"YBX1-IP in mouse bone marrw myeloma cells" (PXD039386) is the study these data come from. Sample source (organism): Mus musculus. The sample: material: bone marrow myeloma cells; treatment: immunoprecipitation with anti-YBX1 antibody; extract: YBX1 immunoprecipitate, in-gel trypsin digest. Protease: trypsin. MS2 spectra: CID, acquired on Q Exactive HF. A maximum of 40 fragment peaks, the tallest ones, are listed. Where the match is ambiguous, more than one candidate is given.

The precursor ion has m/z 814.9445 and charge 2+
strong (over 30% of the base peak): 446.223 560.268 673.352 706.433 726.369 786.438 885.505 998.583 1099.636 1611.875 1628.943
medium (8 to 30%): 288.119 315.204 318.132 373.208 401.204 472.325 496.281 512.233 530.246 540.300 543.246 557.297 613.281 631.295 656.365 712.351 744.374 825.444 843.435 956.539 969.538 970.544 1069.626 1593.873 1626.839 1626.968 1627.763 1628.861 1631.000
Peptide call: GETLETLVLLNPSDK - 99%
Modifications: none | Molecular formula: C71H121N17O26 | Monoisotopic mass: 1627.8669 Da | Explained intensity: 68% | Backbone bonds with an ion: 9 of 14 | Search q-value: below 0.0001 | Organism: Mus musculus | Residues the ladder does not order: G1-T3, P12-K15
Fragment matches: 288.119: b3, 373.208: a4, 401.204: b4, 446.223: y4, 512.233: b5-18, 530.246: b5, 543.246: y5-17, 560.268: y5, 613.281: b6-18, 631.295: b6, 673.352: y6, 726.369: b7-18, 744.374: b7, 786.438: y7, 825.444: b8-18, 843.435: b8, 885.505: y8, 956.539: b9, 998.583: y9, 1069.626: b10, 1099.636: y10